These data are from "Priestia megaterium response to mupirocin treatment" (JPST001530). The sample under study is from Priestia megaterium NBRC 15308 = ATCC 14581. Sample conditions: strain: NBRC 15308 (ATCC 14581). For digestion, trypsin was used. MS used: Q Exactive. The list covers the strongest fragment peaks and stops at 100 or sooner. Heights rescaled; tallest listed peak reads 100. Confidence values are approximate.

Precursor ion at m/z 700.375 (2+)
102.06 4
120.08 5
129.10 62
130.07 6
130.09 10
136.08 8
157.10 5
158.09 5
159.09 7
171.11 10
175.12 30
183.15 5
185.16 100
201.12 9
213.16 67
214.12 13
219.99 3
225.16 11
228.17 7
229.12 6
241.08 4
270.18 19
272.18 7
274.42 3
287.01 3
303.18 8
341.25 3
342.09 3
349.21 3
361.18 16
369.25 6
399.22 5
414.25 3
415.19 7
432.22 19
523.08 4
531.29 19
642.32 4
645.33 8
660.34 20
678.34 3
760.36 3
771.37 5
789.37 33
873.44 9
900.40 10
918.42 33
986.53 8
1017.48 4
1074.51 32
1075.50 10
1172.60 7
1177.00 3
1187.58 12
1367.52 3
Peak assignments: 175.12 [y1 +R], 361.18 [y3 +GE], 432.22 [y4 +A], 531.29 [y5 +V], 660.34 [y6 +E], 789.37 [y7 +E], 918.42 [y8 +E], 1017.48 [y9 +V], 1074.51 [y10 +G], 1187.58 [y11 +I], 213.16 [b2 +IV], 158.09 [y1-NH3], 415.19 [y4-NH3], 642.32 [y6-H2O], 900.40 [y8-H2O], 185.16 [a2], 129.10 [int GV-CO], 157.10 [int GV], 171.11 [int IG], 201.12 [int VE-CO], 229.12 [int VE], 270.18 [int VIG], 369.25 [int VIGV], 399.22 [int IGVE], 102.06 [Imm-E]
Best hit: IVIGVEEEVAGER
Match confidence: 99%
Runners-up: none in contention
Mods: none
Explained intensity: 75%
Protein: UDP-glucose 6-dehydrogenase (BG04_3430, A0A0B6AK39)
Neutral mass: 1398.735 Da